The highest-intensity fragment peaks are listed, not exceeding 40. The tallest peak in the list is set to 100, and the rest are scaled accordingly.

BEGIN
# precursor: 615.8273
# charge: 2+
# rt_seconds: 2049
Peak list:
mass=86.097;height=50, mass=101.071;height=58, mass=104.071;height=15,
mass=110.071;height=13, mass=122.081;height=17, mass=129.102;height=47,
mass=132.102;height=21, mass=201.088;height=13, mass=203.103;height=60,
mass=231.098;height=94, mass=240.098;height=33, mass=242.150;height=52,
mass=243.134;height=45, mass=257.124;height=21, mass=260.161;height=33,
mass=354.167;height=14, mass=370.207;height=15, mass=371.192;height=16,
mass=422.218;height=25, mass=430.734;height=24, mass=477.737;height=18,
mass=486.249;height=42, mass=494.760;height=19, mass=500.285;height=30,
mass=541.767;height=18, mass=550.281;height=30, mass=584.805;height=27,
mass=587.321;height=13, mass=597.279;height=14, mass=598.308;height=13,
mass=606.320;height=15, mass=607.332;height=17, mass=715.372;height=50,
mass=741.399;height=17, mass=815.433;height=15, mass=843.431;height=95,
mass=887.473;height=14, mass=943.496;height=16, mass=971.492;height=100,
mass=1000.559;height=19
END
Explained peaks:
971.492	b8
843.431	b7
231.098	b2
203.103	a2
101.071	immonium Q
242.150	y2-H2O
86.097	immonium L/I
715.372	b6
243.134	y2-NH3
486.249	b8^2+
260.161	y2
500.285	b4
550.281	b9^2+
422.218	b7^2+
257.124	internal QQ
132.102	y1
1000.559	y8
477.737	b8-NH3^2+
541.767	b9-NH3^2+
943.496	a8
371.192	y3-NH3
370.207	y3-H2O
815.433	a7
887.473	y7
587.321	b5
Plausible peptides:
#1 TEIRSQQQQL: 99%
PTMs: none; Formula: C50H87N17O19; Monoisotopic mass: 1229.6364 Da; Precursor error: +3.0 ppm; Share of listed intensity explained: 76%; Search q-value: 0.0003; From protein: Nucleoporin p54 (NUP54, Q7Z3B4); Protein positions: 200-209; Residues the ladder does not order: T1-E2

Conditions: The biological material was derived from Homo sapiens. Experimental condition: strain: HMy2.C1R transfected with HLA-B*40:02; material: B lymphoblastoid cells; extract: HLA class I-bound peptides (W6/32 immunoaffinity, acid elution). The workflow contained no protease digestion step. Run on Q Exactive, fragmented with HCD.